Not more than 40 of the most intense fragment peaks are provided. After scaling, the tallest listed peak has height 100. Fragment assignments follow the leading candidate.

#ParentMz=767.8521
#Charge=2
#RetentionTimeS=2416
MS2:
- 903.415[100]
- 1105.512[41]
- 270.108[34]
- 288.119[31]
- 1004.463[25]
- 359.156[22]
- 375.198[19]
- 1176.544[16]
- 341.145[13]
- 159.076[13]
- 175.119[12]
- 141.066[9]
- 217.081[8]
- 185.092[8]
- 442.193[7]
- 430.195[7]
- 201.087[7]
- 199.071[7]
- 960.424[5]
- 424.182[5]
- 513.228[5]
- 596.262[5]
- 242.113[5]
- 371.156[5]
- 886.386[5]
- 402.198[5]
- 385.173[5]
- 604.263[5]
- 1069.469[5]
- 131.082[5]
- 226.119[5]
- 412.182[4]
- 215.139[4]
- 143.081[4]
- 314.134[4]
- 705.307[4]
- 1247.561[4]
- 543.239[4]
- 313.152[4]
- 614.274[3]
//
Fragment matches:
- a2, 131.082
- b2-H2O, 141.066
- internal-AA, 143.081
- b2, 159.076
- y1, 175.119
- internal-SE-H2O, 199.071
- internal-EA, 201.087
- internal-SE, 217.081
- b3-H2O, 270.108
- b3, 288.119
- b4-H2O, 341.145
- b4, 359.156
- y3, 375.198
- a5, 402.198
- b5-H2O, 412.182
- b5, 430.195
- b6-H2O, 513.228
- y5, 604.263
- b7-H2O, 614.274
- y8-NH3, 886.386
- y8, 903.415
- y9, 1004.463
- y10, 1105.512
- y11, 1176.544
Candidate: ASEAATTPTTNDAER
ID confidence: confident
Also possible: -
PTMs: none; Molecular formula: C60H99N19O28; Theoretical neutral mass: 1533.6907 Da; Precursor error: -0.7 ppm; Matched intensity: 83%; Cleavages seen: 9 of 14; Precursor neutral mass: 1533.690 Da; Order not fixed by the main ion series: A1-S2, P8-T10, N11-D12, A13-E14

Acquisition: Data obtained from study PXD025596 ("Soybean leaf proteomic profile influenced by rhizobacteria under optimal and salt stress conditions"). Source species: Glycine max. Sample conditions: material: leaf; setting: growth chamber, vermiculite; time: 28 days after planting. Enzymatic digestion was performed using trypsin. MS used: Q Exactive HF.